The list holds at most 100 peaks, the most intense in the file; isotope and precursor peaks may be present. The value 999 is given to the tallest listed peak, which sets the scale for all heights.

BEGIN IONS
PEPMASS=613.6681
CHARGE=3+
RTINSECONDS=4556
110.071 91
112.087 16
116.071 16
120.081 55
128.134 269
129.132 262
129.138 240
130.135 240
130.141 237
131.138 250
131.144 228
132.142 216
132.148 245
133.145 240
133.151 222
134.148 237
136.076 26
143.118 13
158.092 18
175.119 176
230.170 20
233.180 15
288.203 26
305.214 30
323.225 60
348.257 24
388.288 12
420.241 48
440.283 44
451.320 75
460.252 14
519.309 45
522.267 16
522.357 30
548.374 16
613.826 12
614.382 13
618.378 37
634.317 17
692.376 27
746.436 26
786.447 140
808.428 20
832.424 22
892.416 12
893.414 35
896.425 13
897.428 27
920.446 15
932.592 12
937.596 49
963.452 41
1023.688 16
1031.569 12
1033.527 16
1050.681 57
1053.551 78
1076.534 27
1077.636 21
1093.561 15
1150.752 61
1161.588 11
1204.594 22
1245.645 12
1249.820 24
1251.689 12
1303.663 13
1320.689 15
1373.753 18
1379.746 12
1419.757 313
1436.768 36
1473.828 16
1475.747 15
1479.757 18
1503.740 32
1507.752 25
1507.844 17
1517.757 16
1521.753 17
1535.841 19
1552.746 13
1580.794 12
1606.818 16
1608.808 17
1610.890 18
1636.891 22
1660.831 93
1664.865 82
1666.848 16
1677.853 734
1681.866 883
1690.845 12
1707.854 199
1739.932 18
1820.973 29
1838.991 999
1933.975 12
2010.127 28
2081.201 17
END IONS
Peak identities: 112.087 [imm. R-NH3]; 128.134 [reporter ion]; 129.132 [reporter ion]; 129.138 [reporter ion]; 130.135 [reporter ion]; 130.141 [reporter ion]; 131.138 [reporter ion]; 131.144 [reporter ion]; 132.142 [reporter ion]; 132.148 [reporter ion]; 133.145 [reporter ion]; 133.151 [reporter ion]; 134.148 [reporter ion]; 158.092 [y(1)-NH3]; 175.119 [y(1)]; 305.214 [cleaved tag]; 420.241 [b(1)]; 440.283 [int. VVQL]; 460.252 [y(4)]; 519.309 [b(2)]; 618.378 [b(3)]; 746.436 [b(4)]; 786.447 [y(7)]; 963.452 [y(9)-NH3]; 1053.551 [b(7)]; 1076.534 [y(10)-NH3]; 1093.561 [y(10)]; 1204.594 [y(11)-NH3]; 1251.689 [b(9)]; 1303.663 [y(12)-NH3]; 1320.689 [y(12)]; 1379.746 [b(10)]; 1419.757 [y(13)]; 1436.768 [b(11)]; 1507.844 [a(12)]; 1535.841 [b(12)]; 1636.891 [a(13)]; 1664.865 [b(13)]; 1838.991 [precursor]
Interpretation: [TMTpro]-DVVQLGDVVQGVER plus a sodium ion in place of a proton (+21.982 Da), site not determined
Reliability: good, 90%
Protein match: Sirtuin 3 (Sirt3, A0A8I5XWT5)
Protein positions: 307-320
Precursor neutral mass: 1837.982 Da

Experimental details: The origin of the sample is Rattus norvegicus. The peptides result from digestion with trypsin. MS instrument: Q Exactive HF.